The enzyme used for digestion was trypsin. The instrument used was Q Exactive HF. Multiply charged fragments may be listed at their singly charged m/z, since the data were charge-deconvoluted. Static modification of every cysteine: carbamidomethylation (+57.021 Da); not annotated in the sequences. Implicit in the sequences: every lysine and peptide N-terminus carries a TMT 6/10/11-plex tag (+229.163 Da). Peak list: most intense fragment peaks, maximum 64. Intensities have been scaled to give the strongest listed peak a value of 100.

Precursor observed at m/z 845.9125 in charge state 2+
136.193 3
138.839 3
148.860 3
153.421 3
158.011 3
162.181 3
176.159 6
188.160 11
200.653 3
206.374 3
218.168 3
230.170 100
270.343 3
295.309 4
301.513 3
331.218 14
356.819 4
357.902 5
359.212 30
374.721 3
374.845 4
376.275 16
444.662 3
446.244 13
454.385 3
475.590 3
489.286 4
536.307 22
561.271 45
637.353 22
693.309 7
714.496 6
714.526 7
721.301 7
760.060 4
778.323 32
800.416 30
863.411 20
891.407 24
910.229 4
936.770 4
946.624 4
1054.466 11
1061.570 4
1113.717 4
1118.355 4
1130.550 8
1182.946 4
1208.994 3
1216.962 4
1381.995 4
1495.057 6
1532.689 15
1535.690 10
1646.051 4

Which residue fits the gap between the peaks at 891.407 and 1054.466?
The gap comes to 163.059. The residue that fits is tyrosine (Y), residue mass 163.063.

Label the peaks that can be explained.
y1: 376.275
y2: 536.307
y3: 637.353
y4: 800.416
y7: 1130.550
b1: 359.212
b2: 446.244
b3: 561.271
b4: 721.301
b5: 778.323
b6: 891.407
b7: 1054.466
a1: 331.218
a4: 693.309
a6: 863.411
intact tag: 230.170

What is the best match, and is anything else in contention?
ESDCGIYTCK (99%)

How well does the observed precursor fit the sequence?
Using the theoretical m/z of 845.9127, one obtains an error of -0.2 ppm.

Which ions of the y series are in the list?
y1, y2, y3, y4 and y7.

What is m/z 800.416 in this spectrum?
Peak at m/z 800.416, assigned y4: the last 4 residues (YTCK), charge 1+.

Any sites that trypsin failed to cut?
There are none.